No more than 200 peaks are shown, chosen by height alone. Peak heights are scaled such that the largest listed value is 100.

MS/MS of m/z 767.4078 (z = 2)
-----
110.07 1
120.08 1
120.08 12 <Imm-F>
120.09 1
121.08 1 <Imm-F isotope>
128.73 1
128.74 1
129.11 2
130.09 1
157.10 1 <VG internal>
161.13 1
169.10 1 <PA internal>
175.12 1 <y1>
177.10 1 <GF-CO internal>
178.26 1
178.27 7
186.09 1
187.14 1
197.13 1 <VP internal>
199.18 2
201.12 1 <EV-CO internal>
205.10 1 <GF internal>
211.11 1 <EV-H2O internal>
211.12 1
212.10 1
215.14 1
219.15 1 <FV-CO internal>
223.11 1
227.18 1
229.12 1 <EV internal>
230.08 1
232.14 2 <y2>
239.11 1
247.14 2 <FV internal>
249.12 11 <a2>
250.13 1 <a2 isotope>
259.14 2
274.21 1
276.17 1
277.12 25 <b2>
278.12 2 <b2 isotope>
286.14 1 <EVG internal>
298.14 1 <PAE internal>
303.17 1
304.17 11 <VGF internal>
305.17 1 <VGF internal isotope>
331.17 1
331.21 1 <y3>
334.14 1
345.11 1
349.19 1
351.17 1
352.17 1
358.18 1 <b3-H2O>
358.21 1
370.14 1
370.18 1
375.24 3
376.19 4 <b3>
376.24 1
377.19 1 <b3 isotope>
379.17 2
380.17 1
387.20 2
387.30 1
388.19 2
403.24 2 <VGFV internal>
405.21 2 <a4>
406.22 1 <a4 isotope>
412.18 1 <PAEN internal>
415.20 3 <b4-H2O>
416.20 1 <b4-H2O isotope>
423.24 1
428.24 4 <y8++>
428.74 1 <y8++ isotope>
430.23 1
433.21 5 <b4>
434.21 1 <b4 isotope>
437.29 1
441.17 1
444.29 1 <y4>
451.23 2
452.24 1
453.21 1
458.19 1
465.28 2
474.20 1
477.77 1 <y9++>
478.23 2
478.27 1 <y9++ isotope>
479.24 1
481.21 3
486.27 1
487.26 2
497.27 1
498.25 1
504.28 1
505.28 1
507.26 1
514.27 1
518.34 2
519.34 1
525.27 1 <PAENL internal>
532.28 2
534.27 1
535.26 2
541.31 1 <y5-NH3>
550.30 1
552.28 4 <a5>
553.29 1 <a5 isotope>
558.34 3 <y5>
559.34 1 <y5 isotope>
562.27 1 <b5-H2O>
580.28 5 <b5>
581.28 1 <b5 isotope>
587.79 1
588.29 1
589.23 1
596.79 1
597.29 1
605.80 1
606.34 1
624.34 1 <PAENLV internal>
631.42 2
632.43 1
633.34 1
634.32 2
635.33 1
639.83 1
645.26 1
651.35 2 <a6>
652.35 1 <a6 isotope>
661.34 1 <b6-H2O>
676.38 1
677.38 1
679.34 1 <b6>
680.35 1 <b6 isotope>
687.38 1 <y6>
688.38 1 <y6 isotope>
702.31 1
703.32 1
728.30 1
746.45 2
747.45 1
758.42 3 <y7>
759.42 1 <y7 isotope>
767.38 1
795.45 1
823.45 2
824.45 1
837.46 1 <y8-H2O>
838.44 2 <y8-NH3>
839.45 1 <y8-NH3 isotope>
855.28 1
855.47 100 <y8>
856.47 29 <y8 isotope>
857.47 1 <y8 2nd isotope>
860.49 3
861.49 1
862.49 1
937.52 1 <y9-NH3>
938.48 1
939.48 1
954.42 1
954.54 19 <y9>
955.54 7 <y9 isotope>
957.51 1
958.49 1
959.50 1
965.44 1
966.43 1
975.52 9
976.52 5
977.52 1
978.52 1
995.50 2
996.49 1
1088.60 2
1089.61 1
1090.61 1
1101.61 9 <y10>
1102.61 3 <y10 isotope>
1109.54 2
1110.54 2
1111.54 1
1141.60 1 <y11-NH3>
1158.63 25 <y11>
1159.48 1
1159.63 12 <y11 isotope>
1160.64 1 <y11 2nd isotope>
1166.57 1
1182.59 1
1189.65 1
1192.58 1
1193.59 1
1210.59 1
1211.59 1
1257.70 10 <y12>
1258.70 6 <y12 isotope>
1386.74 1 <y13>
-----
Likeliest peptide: FEVGFVPAENLVGR
Confidence: 99%
Calculated monoisotopic mass: 1532.7987 Da
Precursor mass error: +1.5 ppm
Backbone bonds with an ion: 13 of 13
Precursor neutral mass: 1532.801 Da

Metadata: The sample derives from Rhizobium etli CFN 42. Comparative proteomics of Rhizobium etli CFN42 grown free-living for 6 h in ammonium-succinate minimal medium versus bacteroids isolated from Phaseolus vulgaris nodules at 18 days post-inoculation. Protein profiles were used to identify condition-specific isoenzymes and to infer transcriptional regulatory networks for each state. Conditions of this sample: strain: CFN42; material: free-living cells; setting: free-living culture; time: 6 h growth; medium: minimal medium with ammonium chloride and succinate. Digestion protease: trypsin. Instrument: LTQ; fragmentation: HCD.